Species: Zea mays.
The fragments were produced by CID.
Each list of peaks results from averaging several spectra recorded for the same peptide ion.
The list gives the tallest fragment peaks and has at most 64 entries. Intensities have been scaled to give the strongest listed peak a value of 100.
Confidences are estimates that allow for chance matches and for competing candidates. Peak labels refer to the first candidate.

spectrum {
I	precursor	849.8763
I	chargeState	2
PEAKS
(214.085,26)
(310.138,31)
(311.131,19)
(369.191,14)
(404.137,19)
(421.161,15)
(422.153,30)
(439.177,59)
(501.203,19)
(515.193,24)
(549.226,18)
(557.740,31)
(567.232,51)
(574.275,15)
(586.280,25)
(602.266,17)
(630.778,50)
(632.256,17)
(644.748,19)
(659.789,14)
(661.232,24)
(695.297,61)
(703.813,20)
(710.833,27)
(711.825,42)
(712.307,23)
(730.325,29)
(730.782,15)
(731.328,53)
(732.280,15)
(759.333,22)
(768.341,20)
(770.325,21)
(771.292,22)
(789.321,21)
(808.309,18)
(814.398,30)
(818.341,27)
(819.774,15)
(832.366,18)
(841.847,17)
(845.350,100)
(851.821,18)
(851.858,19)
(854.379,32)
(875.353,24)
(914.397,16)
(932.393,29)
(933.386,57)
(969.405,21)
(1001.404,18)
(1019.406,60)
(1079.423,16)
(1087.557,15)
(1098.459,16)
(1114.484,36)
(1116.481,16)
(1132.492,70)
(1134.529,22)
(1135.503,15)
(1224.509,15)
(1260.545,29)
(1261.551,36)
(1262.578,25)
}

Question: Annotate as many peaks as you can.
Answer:
y2 +QY	310.138
y3 +E	439.177
y4 +Q	567.232
y7 +SSL	854.379
y8 +D	969.405
b7	602.266
b9 +GA	730.325
b10 +D	845.350
b11 +S	932.393
b12 +S	1019.406
b13 +L	1132.492
b14 +Q	1260.545
y3-H2O	421.161
y3-NH3	422.153
y4-H2O	549.226
y10-H2O	1079.423
b9-H2O	712.307
b12-H2O	1001.404
b13-H2O	1114.484
a7	574.275
b14 13C	1261.551

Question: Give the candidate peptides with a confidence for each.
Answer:
* AIGSGSEGADSSLQEQY 99%

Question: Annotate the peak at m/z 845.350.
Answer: At m/z 845.350 the ion is b10, which denotes the first 10 residues (AIGSGSEGAD), charge 1+.

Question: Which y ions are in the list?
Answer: y2, y3, y4, y7 and y8.